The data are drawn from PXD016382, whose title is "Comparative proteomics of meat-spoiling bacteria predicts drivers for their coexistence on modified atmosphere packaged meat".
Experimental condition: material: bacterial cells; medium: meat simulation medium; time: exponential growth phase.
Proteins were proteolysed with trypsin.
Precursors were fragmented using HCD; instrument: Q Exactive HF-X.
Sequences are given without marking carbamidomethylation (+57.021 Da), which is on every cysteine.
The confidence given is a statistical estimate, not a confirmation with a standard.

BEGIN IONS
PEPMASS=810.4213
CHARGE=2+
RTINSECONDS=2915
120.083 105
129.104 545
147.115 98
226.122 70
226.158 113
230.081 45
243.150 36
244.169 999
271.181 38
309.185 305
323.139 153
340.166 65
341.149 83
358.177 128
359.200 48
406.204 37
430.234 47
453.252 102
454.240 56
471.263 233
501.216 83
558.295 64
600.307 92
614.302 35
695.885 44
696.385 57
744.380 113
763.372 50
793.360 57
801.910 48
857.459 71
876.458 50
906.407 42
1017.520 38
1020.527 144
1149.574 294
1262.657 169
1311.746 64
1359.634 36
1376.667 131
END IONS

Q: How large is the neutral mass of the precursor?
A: A neutral mass of 1618.828 Da follows from (m/z − 1.00728) × 2.

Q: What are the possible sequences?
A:
1) DNKIEYLWQADPK | 99%

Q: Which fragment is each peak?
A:
- 129.104: y1-H2O
- 147.115: y1
- 226.158: y2-H2O
- 230.081: b2
- 243.150: internal NK
- 244.169: y2
- 340.166: b3-H2O
- 341.149: b3-NH3
- 358.177: b3
- 359.200: y3
- 406.204: internal IEY
- 430.234: y4
- 453.252: b4-H2O
- 454.240: b4-NH3
- 471.263: b4
- 501.216: internal WQAD
- 558.295: y5
- 600.307: b5
- 695.885: y11^2
- 696.385: y11^2 13C
- 744.380: y6
- 763.372: b6
- 801.910: p-NH3^2
- 857.459: y7
- 876.458: b7
- 1020.527: y8
- 1149.574: y9
- 1262.657: y10
- 1359.634: b11-NH3
- 1376.667: b11

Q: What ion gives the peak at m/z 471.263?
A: Peak m/z 471.263 -> b4: the first 4 residues (DNKI), charge 1+.

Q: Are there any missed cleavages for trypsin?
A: The enzyme failed to cut after K3, giving a count of 1.

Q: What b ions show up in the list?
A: b2, b3, b4, b5, b6, b7 and b11.